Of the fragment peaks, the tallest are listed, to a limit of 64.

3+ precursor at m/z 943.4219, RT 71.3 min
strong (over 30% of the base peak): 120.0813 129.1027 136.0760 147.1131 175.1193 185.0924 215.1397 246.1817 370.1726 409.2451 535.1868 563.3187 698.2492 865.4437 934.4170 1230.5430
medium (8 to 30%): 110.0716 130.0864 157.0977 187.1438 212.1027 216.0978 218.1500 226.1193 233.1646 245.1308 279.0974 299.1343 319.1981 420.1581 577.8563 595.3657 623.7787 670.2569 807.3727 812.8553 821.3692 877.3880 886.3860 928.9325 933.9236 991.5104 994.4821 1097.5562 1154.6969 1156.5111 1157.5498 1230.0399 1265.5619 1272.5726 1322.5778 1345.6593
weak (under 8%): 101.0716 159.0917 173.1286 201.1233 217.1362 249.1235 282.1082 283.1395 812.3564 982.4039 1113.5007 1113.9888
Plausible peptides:
#1 SPNAFSENRQDYFDYESTNPFTAK [firm, 99%]
Mods: none; Calculated monoisotopic mass: 2827.2362 Da; Precursor error: +2.7 ppm; Explained intensity: 53%; Measured neutral mass: 2827.244 Da; Order not shown by the fragments: S1-P2, S6-D11, Y12-F13, S17-N19, P20-F21
Marked peaks:
ion	m/z
imm. Q	101.0716
imm. F	120.0813
y1-H2O	129.1027
y1-NH3	130.0864
imm. Y	136.0760
y1	147.1131
a2	157.0977
b2	185.0924
y2-NH3	201.1233
int(PN)	212.1027
int(TN)	216.0978
y2	218.1500
int(PF)	245.1308
int(FT)	249.1235
int(DY)	279.0974
b3-NH3	282.1082
int(PNA)	283.1395
b3	299.1343
y3	319.1981
b4	370.1726
y5	563.3187
b11++	623.7787
y8	865.4437
b16++	982.4039
y9	994.4821
b10-H2O	1113.5007
y19++	1156.5111
y10	1157.5498
y20++	1230.0399
y20++ M+1	1230.5430
y21++	1265.5619
y11	1272.5726
y22++	1322.5778

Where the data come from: Biological source: Homo sapiens. Conditions of this sample: material: kidney tissue; method: LC-MS/MS, Q Exactive HF. Peptides were generated by digestion with trypsin. For these spectra the fragmentation method was HCD.